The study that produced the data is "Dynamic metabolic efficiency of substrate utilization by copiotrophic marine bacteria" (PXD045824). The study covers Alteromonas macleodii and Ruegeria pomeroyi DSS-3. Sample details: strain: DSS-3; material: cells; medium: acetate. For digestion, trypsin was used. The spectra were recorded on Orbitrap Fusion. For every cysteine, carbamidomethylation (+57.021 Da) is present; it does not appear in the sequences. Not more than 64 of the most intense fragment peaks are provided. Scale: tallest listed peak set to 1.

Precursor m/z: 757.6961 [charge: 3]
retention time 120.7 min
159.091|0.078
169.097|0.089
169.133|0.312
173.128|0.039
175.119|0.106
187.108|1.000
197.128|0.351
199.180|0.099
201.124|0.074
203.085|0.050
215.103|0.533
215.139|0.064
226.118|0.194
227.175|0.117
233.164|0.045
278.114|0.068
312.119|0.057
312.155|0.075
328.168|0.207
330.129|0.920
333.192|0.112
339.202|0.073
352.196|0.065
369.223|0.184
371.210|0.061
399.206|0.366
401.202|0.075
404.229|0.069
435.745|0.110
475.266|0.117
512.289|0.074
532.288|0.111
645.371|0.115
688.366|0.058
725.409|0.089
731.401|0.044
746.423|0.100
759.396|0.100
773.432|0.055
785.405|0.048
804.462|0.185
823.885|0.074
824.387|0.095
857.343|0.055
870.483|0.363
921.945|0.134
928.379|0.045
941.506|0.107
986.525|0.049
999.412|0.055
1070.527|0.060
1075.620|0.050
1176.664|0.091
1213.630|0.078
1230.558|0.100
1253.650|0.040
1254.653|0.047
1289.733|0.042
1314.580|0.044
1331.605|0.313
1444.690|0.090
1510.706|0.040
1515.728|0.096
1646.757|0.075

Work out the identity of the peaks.
imm. W at 159.091, internal VP-CO at 169.133, a2 at 187.108, internal VP at 197.128, internal MA at 203.085, b2 at 215.103, internal IT at 215.139, b3-H2O at 312.119, internal DVP at 312.155, internal PVM at 328.168, b3 at 330.129, y2 at 333.192, internal PVMA at 399.206, y3 at 404.229, y4 at 475.266, internal PVMAI at 512.289, y6 at 725.409, y14 2+ at 823.885, y14 2+ M+1 at 824.387, y16 2+ at 921.945, y9 at 1070.527, y10 at 1230.558, y11-NH3 at 1314.580, y11 at 1331.605, y12 at 1444.690, y13 at 1515.728, y14 at 1646.757

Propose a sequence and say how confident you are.
DVDVPVMAITCETDHIAAWK
Match probability: 99%
Likely co-fragmented peptide: ISEVLDKLDEALAPQLYPPR (3+), giving y1 at 175.119, b2 at 201.124, y3 at 369.223, y4 at 532.288, y5 at 645.371, y6 at 773.432, y7 at 870.483, b11 at 1213.630